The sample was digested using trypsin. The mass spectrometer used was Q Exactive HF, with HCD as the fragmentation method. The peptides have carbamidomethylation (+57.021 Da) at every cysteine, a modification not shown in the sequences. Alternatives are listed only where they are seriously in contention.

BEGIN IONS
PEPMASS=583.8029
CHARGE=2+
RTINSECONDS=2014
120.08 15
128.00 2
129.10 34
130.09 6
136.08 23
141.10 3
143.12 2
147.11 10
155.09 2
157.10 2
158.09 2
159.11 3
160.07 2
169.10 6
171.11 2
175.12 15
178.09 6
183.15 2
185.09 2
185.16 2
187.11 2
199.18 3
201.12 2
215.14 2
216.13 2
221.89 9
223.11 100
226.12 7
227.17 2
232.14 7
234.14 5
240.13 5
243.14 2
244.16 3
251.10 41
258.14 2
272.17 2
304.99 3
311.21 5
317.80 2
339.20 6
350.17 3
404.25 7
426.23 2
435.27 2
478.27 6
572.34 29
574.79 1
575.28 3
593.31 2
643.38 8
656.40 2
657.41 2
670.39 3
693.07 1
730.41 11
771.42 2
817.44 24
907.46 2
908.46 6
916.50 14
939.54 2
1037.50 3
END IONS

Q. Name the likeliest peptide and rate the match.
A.
#1 SYVSSAPAGLSK [0.99]

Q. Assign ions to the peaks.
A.
| m/z | ion |
|---|---|
| 223.11 | a2 |
| 251.10 | b2 |
| 129.10 | y1-18 |
| 572.34 | y6 |
| 817.44 | y9 |
| 136.08 | imm(Y) |
| 916.50 | y10 |
| 730.41 | y8 |
| 147.11 | y1 |
| 643.38 | y7 |
| 404.25 | y4 |
| 226.12 | PAG internal |
| 130.09 | y1-17 |
| 339.20 | PAGL internal |
| 169.10 | AP internal |
| 240.13 | APA internal |
| 234.14 | y2 |
| 350.17 | b3 |
| 159.11 | VS-28 internal |
| 141.10 | AP-28 internal |
| 187.11 | VS internal |
| 216.13 | y2-18 |
| 201.12 | LS internal |
| 258.14 | GLS internal |
| 143.12 | GL-28 internal |
| 171.11 | GL internal |

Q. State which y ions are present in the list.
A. y1, y2, y4, y6, y7, y8, y9 and y10.

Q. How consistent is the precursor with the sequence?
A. Theoretical m/z 583.8062; mass error -5.7 ppm.

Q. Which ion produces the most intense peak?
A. Peak at m/z 223.11, assigned a2: the first 2 residues (SY), charge 1+, minus CO.

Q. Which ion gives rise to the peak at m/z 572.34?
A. The peak at m/z 572.34 belongs to y6, i.e. the last 6 residues (PAGLSK), charge 1+.